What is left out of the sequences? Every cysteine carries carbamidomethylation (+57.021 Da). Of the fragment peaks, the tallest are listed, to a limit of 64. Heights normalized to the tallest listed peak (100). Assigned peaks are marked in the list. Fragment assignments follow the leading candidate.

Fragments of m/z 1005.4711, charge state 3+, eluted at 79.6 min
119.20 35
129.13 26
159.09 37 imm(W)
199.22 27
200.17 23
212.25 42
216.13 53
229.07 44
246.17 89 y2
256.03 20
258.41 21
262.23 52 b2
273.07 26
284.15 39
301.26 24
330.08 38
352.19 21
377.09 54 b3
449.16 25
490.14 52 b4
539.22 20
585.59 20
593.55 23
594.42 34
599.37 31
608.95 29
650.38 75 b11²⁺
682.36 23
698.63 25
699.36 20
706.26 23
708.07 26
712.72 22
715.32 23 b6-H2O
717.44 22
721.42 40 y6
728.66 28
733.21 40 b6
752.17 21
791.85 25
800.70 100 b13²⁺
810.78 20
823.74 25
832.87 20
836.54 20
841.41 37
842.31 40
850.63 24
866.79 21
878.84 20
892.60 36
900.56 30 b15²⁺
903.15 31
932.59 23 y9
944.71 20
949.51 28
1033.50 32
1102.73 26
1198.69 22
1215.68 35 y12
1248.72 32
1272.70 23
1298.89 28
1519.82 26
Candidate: TCDIKDPNQNINWVTPEGPGGPNYTNL
Probability: 90%
Elemental formula: C130H196N36O45S
Calculated monoisotopic mass: 3013.3876 Da
Backbone bonds with an ion: 10 of 26
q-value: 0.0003
Observed mass: 3013.391 Da

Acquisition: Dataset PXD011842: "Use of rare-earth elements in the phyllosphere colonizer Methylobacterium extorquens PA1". Species: Methylorubrum extorquens PA1. Conditions of this sample: strain: PA1; material: bacterial cells. Enzymatic digestion was performed using trypsin. Which instrument and fragmentation? Orbitrap Fusion and HCD. Fragment masses are of low resolution, good to about 0.5 m/z.